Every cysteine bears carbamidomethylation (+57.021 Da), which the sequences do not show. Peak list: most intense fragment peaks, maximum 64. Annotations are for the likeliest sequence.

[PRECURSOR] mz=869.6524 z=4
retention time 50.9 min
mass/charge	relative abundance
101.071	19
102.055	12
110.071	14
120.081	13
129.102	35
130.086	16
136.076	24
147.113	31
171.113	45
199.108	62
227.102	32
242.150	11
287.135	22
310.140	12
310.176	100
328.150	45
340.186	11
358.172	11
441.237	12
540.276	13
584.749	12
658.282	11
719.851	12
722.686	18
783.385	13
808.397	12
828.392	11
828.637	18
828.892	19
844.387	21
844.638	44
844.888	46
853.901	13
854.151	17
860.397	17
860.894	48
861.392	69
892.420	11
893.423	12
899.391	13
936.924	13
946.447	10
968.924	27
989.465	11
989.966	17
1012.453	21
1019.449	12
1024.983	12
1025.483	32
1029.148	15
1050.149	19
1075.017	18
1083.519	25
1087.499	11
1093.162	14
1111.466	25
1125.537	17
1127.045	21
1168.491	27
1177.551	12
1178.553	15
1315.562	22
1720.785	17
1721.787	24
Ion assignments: 101.071 Q immonium, 102.055 E immonium, 110.071 H immonium, 120.081 F immonium, 129.102 y1-18, 130.086 y1-17, 136.076 Y immonium, 147.113 y1, 171.113 a2, 199.108 b2, 227.102 internal PE, 310.140 b3-18, 310.176 y2, 328.150 b3, 340.186 internal PEL, 441.237 b4, 584.749 y10^2, 658.282 y11^2, 719.851 b12^2, 783.385 b7, 844.387 y28^4, 844.638 y28^4 13C, 844.888 y28^4 13C2, 899.391 y7, 936.924 y16-64^2, 968.924 y16^2, 1012.453 y25^3, 1019.449 y17^2, 1050.149 y26^3, 1093.162 y27^3, 1111.466 y9, 1168.491 y10, 1177.551 b10-18, 1178.553 b10-17, 1315.562 y11
Top candidate: TPELNLDQFHDKTPYTIM(+15.99)FGPDKCGEDYK
Reliability: 99%
Modifications: oxidation on M18; Elemental formula: C154H227N37O51S2; Monoisotopic mass: 3474.5748 Da; Share of listed intensity explained: 61%; Cleavages seen: 13 of 28; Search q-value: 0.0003; Taxon: Homo sapiens; Neutral mass: 3474.580 Da

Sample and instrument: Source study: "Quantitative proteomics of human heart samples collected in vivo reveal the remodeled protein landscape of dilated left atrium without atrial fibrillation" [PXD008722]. Material from Homo sapiens was analysed. Sample details: material: right atrium biopsy; clinical group: mitral valve regurgitation; fraction: 4. Digestion enzyme: trypsin. How were the spectra acquired? On Q Exactive, using HCD.